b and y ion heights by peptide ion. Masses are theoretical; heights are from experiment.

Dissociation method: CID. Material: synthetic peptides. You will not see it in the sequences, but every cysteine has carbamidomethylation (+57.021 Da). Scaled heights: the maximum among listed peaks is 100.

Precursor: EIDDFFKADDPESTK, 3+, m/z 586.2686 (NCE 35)
m=243.13 h=2 = b2
m=248.16 h=2 = y2
m=281.15 h=29 = y5 2+
m=335.19 h=5 = y3
m=338.66 h=14 = y6 2+
m=358.16 h=1 = b3
m=396.17 h=12 = y7 2+
m=431.69 h=14 = y8 2+
m=448.21 h=3 = b7 2+
m=464.24 h=5 = y4
m=473.19 h=2 = b4
m=483.73 h=2 = b8 2+
m=495.74 h=47 = y9 2+
m=541.25 h=3 = b9 2+
m=561.29 h=71 = y5
m=569.27 h=95 = y10 2+
m=598.76 h=1 = b10 2+
m=620.26 h=1 = b5
m=642.81 h=86 = y11 2+
m=647.29 h=1 = b11 2+
m=676.31 h=35 = y6
m=700.32 h=44 = y12 2+
m=711.81 h=1 = b12 2+
m=755.32 h=1 = b13 2+
m=757.84 h=100 = y13 2+
m=767.32 h=1 = b6
m=791.34 h=28 = y7
m=805.85 h=2 = b14 2+
m=814.38 h=3 = y14 2+
m=862.38 h=14 = y8
m=895.42 h=1 = b7
m=990.47 h=1 = y9
m=1081.48 h=1 = b9
m=1196.51 h=1 = b10

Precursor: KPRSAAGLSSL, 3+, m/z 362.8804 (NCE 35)
m=132.10 h=7 = y1
m=219.13 h=4 = y2
m=226.15 h=1 = b2
m=235.15 h=1 = b4 2+
m=306.17 h=1 = y3
m=306.18 h=1 = b6 2+
m=334.70 h=1 = b7 2+
m=391.24 h=5 = b8 2+
m=431.24 h=1 = y9 2+
m=434.75 h=18 = b9 2+
m=469.29 h=29 = b4
m=476.27 h=1 = y5
m=478.27 h=100 = b10 2+
m=547.31 h=1 = y6
m=611.36 h=1 = b6
m=618.35 h=1 = y7
m=668.38 h=1 = b7
m=781.47 h=1 = b8
m=868.50 h=1 = b9

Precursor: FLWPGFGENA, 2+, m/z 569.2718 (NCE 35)
m=261.16 h=8 = b2
m=333.14 h=1 = y3
m=390.16 h=18 = y4
m=447.24 h=96 = b3
m=537.23 h=18 = y5
m=544.29 h=14 = b4
m=594.25 h=3 = y6
m=601.31 h=1 = b5
m=691.30 h=100 = y7
m=748.38 h=26 = b6
m=805.40 h=38 = b7
m=877.38 h=4 = y8
m=934.45 h=4 = b8
m=990.47 h=1 = y9
m=1048.49 h=4 = b9

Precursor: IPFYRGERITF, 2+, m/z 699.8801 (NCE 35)
m=211.14 h=2 = b2
m=267.13 h=8 = y2
m=333.18 h=4 = y5 2+
m=339.19 h=1 = b5 2+
m=358.21 h=3 = b3
m=380.22 h=2 = y3
m=439.75 h=6 = y7 2+
m=510.27 h=54 = b8 2+
m=521.28 h=14 = b4
m=521.28 h=14 = y8 2+
m=536.32 h=58 = y4
m=566.82 h=21 = b9 2+
m=594.81 h=18 = y9 2+
m=617.34 h=100 = b10 2+
m=643.34 h=57 = y10 2+
m=665.36 h=7 = y5
m=677.38 h=76 = b5
m=722.38 h=39 = y6
m=734.40 h=3 = b6
m=863.44 h=44 = b7
m=878.48 h=3 = y7
m=1019.54 h=2 = b8
m=1041.55 h=4 = y8
m=1132.63 h=1 = b9
m=1188.62 h=3 = y9
m=1233.67 h=2 = b10
m=1285.67 h=1 = y10